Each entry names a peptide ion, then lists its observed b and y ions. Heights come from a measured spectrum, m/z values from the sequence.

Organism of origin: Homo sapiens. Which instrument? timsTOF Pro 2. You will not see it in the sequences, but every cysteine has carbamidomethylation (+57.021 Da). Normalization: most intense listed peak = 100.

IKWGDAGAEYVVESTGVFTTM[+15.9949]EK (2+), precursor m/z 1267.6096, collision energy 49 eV
m/z 524.238 (I=98.7) (y4)
m/z 600.314 (I=81.2) (b5)
m/z 625.286 (I=100.0) (y5)
m/z 671.351 (I=12.5) (b6)
m/z 1116.524 (I=13.7) (y10)
m/z 1190.584 (I=65.0) (b11)
m/z 1418.695 (I=12.5) (b13)
m/z 1443.704 (I=75.0) (y13)
m/z 1606.767 (I=32.5) (y14)

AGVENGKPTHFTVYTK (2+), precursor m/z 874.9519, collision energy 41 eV
m/z 248.160 (I=45.6) (y2)
m/z 357.177 (I=13.6) (b4)
m/z 411.224 (I=34.3) (y3)
m/z 471.220 (I=45.0) (b5)
m/z 510.292 (I=16.0) (y4)
m/z 528.241 (I=5.9) (b6)
m/z 611.340 (I=26.6) (y5)
m/z 656.336 (I=5.9) (b7)
m/z 758.408 (I=29.0) (y6)
m/z 895.467 (I=27.8) (y7)
m/z 991.496 (I=13.0) (b10)
m/z 996.515 (I=11.8) (y8)
m/z 1093.568 (I=100.0) (y9)
m/z 1138.564 (I=5.9) (b11)
m/z 1239.612 (I=5.9) (b12)
m/z 1278.684 (I=23.7) (y11)
m/z 1338.680 (I=5.9) (b13)
m/z 1392.727 (I=34.9) (y12)
m/z 1501.743 (I=14.2) (b14)

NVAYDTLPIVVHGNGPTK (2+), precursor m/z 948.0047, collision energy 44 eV
m/z 402.235 (I=85.9) (y4)
m/z 448.219 (I=39.1) (b4)
m/z 516.278 (I=17.2) (y5)
m/z 573.299 (I=15.6) (y6)
m/z 664.294 (I=20.3) (b6)
m/z 710.358 (I=53.1) (y7)
m/z 777.378 (I=73.4) (b7)
m/z 809.426 (I=15.6) (y8)
m/z 908.495 (I=46.9) (y9)
m/z 1021.579 (I=15.6) (y10)
m/z 1118.632 (I=67.2) (y11)
m/z 1231.716 (I=32.8) (y12)
m/z 1332.763 (I=92.2) (y13)
m/z 1447.790 (I=100.0) (y14)
m/z 1610.854 (I=15.6) (y15)

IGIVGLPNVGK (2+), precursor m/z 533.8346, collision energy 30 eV
m/z 284.197 (I=12.4) (b3)
m/z 303.203 (I=30.3) (y3)
m/z 417.246 (I=27.0) (y4)
m/z 440.287 (I=36.0) (b5)
m/z 514.298 (I=100.0) (y5)
m/z 627.382 (I=33.2) (y6)
m/z 684.404 (I=78.7) (y7)
m/z 783.472 (I=38.8) (y8)
m/z 953.578 (I=37.6) (y10)

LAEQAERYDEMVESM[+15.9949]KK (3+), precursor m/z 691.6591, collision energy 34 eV
m/z 314.171 (I=34.7) (b3)
m/z 369.197 (I=57.9) (y6++)
m/z 399.709 (I=24.2) (b7++)
m/z 422.243 (I=75.8) (y3)
m/z 442.230 (I=80.0) (b4)
m/z 509.275 (I=32.6) (y4)
m/z 513.267 (I=25.3) (b5)
m/z 538.754 (I=48.4) (b9++)
m/z 556.752 (I=23.2) (y9++)
m/z 603.275 (I=93.7) (b10++)
m/z 638.318 (I=100.0) (y5)
m/z 716.334 (I=44.2) (y11++)
m/z 737.386 (I=10.5) (y6)
m/z 780.855 (I=25.3) (y12++)
m/z 782.851 (I=29.5) (b13++)
m/z 816.374 (I=93.7) (y13++)
m/z 868.427 (I=45.3) (y7)
m/z 880.403 (I=41.1) (y14++)
m/z 944.924 (I=26.3) (y15++)
m/z 961.474 (I=11.6) (b8)
m/z 980.443 (I=52.6) (y16++)
m/z 997.469 (I=29.5) (y8)
m/z 1076.501 (I=10.5) (b9)
m/z 1205.543 (I=72.6) (b10)
m/z 1336.584 (I=45.3) (b11)

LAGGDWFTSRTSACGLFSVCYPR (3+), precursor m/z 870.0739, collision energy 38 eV
m/z 414.198 (I=44.1) (b5)
m/z 546.267 (I=22.0) (b10++)
m/z 600.278 (I=24.4) (b6)
m/z 957.944 (I=7.9) (b18++)
m/z 1004.972 (I=23.6) (y17++)
m/z 1007.478 (I=29.9) (b19++)
m/z 1041.519 (I=100.0) (y8)
m/z 1098.012 (I=55.9) (y18++)
m/z 1098.540 (I=26.8) (y9)
m/z 1169.025 (I=40.9) (b21++)
m/z 1184.036 (I=55.9) (y20++)
m/z 1217.551 (I=25.2) (b22++)

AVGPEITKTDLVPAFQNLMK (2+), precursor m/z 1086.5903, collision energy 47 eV
m/z 391.237 (I=59.4) (y3)
m/z 454.230 (I=15.6) (b5)
m/z 505.280 (I=15.6) (y4)
m/z 567.314 (I=54.7) (b6)
m/z 633.339 (I=64.1) (y5)
m/z 780.407 (I=39.1) (y6)
m/z 851.444 (I=43.8) (y7)
m/z 948.497 (I=100.0) (y8)
m/z 1047.566 (I=81.2) (y9)
m/z 1125.615 (I=51.6) (b11)
m/z 1160.650 (I=15.6) (y10)
m/z 1224.683 (I=17.2) (b12)
m/z 1275.677 (I=32.8) (y11)
m/z 1376.724 (I=17.2) (y12)
m/z 1392.773 (I=15.6) (b14)
m/z 1605.867 (I=18.8) (y14)

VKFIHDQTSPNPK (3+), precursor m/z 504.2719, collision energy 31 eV
m/z 228.171 (I=65.2) (b2)
m/z 244.166 (I=79.7) (y2)
m/z 443.717 (I=100.0) (y8++)
m/z 455.261 (I=37.7) (y4)
m/z 512.246 (I=87.0) (y9++)
m/z 542.293 (I=36.2) (y5)
m/z 625.382 (I=50.7) (b5)
m/z 642.323 (I=84.1) (y11++)
m/z 643.341 (I=88.4) (y6)
m/z 706.370 (I=18.8) (y12++)
m/z 740.409 (I=14.5) (b6)
m/z 886.427 (I=18.8) (y8)

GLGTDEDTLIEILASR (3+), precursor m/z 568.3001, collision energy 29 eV
m/z 262.151 (I=25.7) (y2)
m/z 329.182 (I=17.1) (b4)
m/z 333.188 (I=31.5) (y3)
m/z 444.209 (I=5.3) (b5)
m/z 446.272 (I=75.4) (y4)
m/z 559.356 (I=24.1) (y5)
m/z 573.251 (I=12.8) (b6)
m/z 688.278 (I=25.1) (b7)
m/z 688.399 (I=100.0) (y6)
m/z 789.326 (I=32.6) (b8)
m/z 801.483 (I=25.7) (y7)
m/z 902.410 (I=12.3) (b9)
m/z 914.567 (I=15.0) (y8)
m/z 1015.494 (I=5.9) (b10)
m/z 1015.615 (I=21.4) (y9)
m/z 1130.642 (I=5.9) (y10)

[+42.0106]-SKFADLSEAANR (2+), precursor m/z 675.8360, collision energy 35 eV
m/z 258.145 (I=57.7) (b2)
m/z 360.199 (I=78.4) (y3)
m/z 405.213 (I=85.5) (b3)
m/z 431.236 (I=50.5) (y4)
m/z 476.250 (I=100.0) (b4)
m/z 560.279 (I=48.5) (y5)
m/z 591.277 (I=58.7) (b5)
m/z 647.311 (I=48.5) (y6)
m/z 760.395 (I=46.4) (y7)
m/z 875.422 (I=24.7) (y8)
m/z 920.436 (I=60.8) (b8)
m/z 946.459 (I=59.8) (y9)
m/z 991.473 (I=10.3) (b9)
m/z 1093.527 (I=99.0) (y10)

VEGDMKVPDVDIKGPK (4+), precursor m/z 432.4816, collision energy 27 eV
m/z 244.166 (I=29.8) (y2)
m/z 301.187 (I=100.0) (y3)
m/z 380.189 (I=11.6) (b7++)
m/z 429.282 (I=10.7) (y4)
m/z 484.774 (I=21.5) (y9++)
m/z 542.366 (I=9.9) (y5)
m/z 657.393 (I=43.0) (y6)
m/z 660.302 (I=52.1) (b6)
m/z 756.461 (I=9.1) (y7)
m/z 871.488 (I=10.7) (y8)
m/z 968.541 (I=9.1) (y9)

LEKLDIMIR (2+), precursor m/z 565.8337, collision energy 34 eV
m/z 243.134 (I=17.0) (b2)
m/z 288.203 (I=43.3) (y2)
m/z 371.229 (I=17.0) (b3)
m/z 419.243 (I=83.0) (y3)
m/z 484.313 (I=37.6) (b4)
m/z 532.328 (I=100.0) (y4)
m/z 599.340 (I=29.1) (b5)
m/z 647.354 (I=67.4) (y5)
m/z 712.424 (I=66.7) (b6)
m/z 760.439 (I=74.5) (y6)
m/z 888.534 (I=85.8) (y7)
m/z 1017.576 (I=7.1) (y8)